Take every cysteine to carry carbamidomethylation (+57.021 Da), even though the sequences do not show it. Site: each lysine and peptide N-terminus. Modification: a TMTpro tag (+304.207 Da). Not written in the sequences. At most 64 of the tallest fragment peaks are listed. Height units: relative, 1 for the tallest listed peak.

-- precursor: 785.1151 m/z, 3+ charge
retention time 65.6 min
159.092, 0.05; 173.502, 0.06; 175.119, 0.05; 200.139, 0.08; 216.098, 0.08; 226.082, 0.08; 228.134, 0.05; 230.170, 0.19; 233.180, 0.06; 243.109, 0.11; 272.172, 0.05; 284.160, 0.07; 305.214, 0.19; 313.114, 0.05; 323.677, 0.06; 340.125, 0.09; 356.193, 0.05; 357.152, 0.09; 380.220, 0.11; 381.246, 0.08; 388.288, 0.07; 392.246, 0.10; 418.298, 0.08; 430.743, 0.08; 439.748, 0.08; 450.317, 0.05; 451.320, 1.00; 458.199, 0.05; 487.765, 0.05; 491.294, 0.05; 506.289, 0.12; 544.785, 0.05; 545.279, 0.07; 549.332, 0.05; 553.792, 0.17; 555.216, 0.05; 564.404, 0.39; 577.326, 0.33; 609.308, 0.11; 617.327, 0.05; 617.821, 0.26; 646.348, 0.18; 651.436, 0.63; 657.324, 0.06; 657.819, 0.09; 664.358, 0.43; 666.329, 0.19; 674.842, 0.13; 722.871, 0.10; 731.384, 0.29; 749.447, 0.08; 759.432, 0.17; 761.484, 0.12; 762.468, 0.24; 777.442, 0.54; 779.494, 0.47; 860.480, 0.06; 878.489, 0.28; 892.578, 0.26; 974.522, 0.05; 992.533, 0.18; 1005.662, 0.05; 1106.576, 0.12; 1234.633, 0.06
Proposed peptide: SNASLTNNQNLIQSLK
Match confidence: near certain, 99%
Close rivals: nothing close
PTMs: only the fixed ones
Error: -1.0 ppm
Bonds covered: 15 of 15
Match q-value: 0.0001
Protein match: Nucleoprotein TPR (Tpr, F1MA98)
Location: 1385-1400
Protein's organism: Rattus norvegicus
Observed mass: 2352.323 Da
Matched peaks:
159.092, 0.05 unknown; 173.502, 0.06 unknown; 175.119, 0.05 unknown; 200.139, 0.08 internal-NL-CO; 216.098, 0.08 internal-TN; 226.082, 0.08 unknown; 228.134, 0.05 internal-NL; 230.170, 0.19 unknown; 233.180, 0.06 unknown; 243.109, 0.11 internal-NQ; 272.172, 0.05 unknown; 284.160, 0.07 unknown; 305.214, 0.19 cleaved tag; 313.114, 0.05 unknown; 323.677, 0.06 unknown; 340.125, 0.09 unknown; 356.193, 0.05 internal-QNL; 357.152, 0.09 internal-NNQ; 380.220, 0.11 unknown; 381.246, 0.08 y_4-H2O²⁺; 388.288, 0.07 unknown; 392.246, 0.10 b_1; 418.298, 0.08 unknown; 430.743, 0.08 unknown; 439.748, 0.08 unknown; 450.317, 0.05 unknown; 451.320, 1.00 y_1; 458.199, 0.05 internal-TNNQ; 487.765, 0.05 unknown; 491.294, 0.05 unknown; 506.289, 0.12 b_2; 544.785, 0.05 unknown; 545.279, 0.07 unknown; 549.332, 0.05 a_3; 553.792, 0.17 unknown; 555.216, 0.05 unknown; 564.404, 0.39 y_2; 577.326, 0.33 b_3; 609.308, 0.11 unknown; 617.327, 0.05 unknown; 617.821, 0.26 unknown; 646.348, 0.18 b_4-H2O; 651.436, 0.63 y_3; 657.324, 0.06 unknown; 657.819, 0.09 unknown; 664.358, 0.43 b_4; 666.329, 0.19 unknown; 674.842, 0.13 unknown; 722.871, 0.10 unknown; 731.384, 0.29 unknown; 749.447, 0.08 a_5; 759.432, 0.17 b_5-H2O; 761.484, 0.12 y_4-H2O; 762.468, 0.24 y_4-NH3; 777.442, 0.54 b_5; 779.494, 0.47 y_4; 860.480, 0.06 b_6-H2O; 878.489, 0.28 b_6; 892.578, 0.26 y_5; 974.522, 0.05 b_7-H2O; 992.533, 0.18 b_7; 1005.662, 0.05 y_6; 1106.576, 0.12 b_8; 1234.633, 0.06 b_9

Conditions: This sample is of Rattus norvegicus origin. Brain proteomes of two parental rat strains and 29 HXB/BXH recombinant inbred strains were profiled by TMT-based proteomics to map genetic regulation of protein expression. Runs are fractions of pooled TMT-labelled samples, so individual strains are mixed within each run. Sample details: material: whole brain. Peptides were generated by digestion with trypsin. Fragmentation: HCD; instrument: Orbitrap Fusion.